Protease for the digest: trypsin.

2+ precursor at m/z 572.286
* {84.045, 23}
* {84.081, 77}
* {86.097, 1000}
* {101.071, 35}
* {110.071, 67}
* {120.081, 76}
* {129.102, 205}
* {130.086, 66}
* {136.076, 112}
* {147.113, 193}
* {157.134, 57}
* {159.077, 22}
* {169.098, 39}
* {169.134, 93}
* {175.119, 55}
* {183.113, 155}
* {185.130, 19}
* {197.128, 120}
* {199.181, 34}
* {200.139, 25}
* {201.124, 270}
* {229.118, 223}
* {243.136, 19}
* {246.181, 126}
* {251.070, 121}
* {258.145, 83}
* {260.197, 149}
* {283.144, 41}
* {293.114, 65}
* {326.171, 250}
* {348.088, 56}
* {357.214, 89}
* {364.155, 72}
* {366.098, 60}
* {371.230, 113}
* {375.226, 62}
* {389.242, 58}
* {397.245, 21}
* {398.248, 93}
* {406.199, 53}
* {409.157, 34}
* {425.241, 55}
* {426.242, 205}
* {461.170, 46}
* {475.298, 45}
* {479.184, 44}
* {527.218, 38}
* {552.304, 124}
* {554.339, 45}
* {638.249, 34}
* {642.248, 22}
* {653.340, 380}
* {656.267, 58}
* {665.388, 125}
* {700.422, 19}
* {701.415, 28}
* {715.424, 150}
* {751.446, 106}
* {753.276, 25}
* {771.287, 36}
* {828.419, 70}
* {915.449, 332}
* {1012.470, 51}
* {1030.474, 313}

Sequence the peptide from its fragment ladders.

With m/z 572.286 and charge 2+, the precursor has a neutral mass of 1142.557 Da.

y ladder (C-terminus first), start = water + proton (19.018):
y1 147.113: +128.095 = K
y2 260.197: +113.084 = L/I
y3 389.242: +129.045 = E
y4 552.304: +163.062 = Y
y5 665.388: +113.084 = L/I
y6 828.419: +163.031 = M(+31.99)
y7 915.449: +87.030 = S
y8 1030.474: +115.025 = D
Taking the last y ion from MH+ leaves 113.09 = L/I

b ions in order from the N-terminus, measured from a proton (1.007):
b2 229.118: +228.111 = maybe D + L/I, or E + V, or M + P; order not shown
b ion 479.184: +250.066 = a gap (residues unknown)

For the matched peptide, LDSM(diox)LYEIK, the calculated mass is 1142.553 Da. The steps do not tell L from I, so the letters chosen there are not shown by the ladders.

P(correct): 90%
Annotation:
86.10: immonium L/I
915.45: y7
1030.47: y8
201.12: a2
229.12: b2
129.10: y1-H2O
147.11: y1
260.20: y2
665.39: y5
552.30: y4
251.07: SM(diox) internal
371.23: y3-H2O
136.08: immonium Y
84.08: immonium K-NH3
364.16: SM(diox)L internal
828.42: y6
130.09: y1-NH3
293.11: YE internal
366.10: DSM(diox) internal
389.24: y3
348.09: DSM(diox)-H2O internal
406.20: y6-NH3(2+)
1012.47: y8-H2O
461.17: b4-H2O
479.18: b4
527.22: SM(diox)LY internal
84.05: immonium E-H2O
243.14: EI internal